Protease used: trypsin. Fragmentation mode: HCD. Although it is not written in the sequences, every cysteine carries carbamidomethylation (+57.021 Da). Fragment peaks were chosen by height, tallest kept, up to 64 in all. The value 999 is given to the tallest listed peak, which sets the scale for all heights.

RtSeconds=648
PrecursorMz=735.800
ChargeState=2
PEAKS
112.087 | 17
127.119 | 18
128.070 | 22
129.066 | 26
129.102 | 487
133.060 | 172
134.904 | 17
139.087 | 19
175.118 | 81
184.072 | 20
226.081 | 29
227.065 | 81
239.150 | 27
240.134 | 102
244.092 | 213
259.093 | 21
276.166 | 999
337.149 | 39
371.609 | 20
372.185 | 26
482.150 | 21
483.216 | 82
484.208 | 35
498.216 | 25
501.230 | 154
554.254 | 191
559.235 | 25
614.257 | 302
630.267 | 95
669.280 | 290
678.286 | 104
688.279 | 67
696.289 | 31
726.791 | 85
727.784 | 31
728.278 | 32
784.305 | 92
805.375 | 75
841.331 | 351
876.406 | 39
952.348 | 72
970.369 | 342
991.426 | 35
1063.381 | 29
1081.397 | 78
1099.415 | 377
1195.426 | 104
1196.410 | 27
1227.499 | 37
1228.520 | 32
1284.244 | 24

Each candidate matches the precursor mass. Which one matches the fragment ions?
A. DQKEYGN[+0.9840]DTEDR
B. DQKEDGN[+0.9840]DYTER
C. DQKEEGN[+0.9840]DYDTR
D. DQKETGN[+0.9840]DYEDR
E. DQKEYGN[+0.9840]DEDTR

C = DQKEEGN[+0.9840]DYDTR.

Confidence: confident
Ions assigned:
* 112.09 = immonium R-NH3
* 175.12 = y1
* 226.08 = b2-H2O
* 227.07 = b2-NH3
* 244.09 = b2
* 259.09 = int. EE
* 276.17 = y2
* 372.19 = b3
* 483.22 = b4-H2O
* 484.21 = b4-NH3
* 501.23 = b4
* 554.25 = y4
* 614.26 = y10^2
* 630.27 = b5
* 669.28 = y5
* 678.29 = y11^2
* 726.79 = precursor-H2O^2
* 784.31 = y6
* 841.33 = y7
* 952.35 = y8-H2O
* 970.37 = y8
* 1063.38 = b9-NH3
* 1081.40 = y9-H2O
* 1099.42 = y9
* 1195.43 = b10
* 1227.50 = y10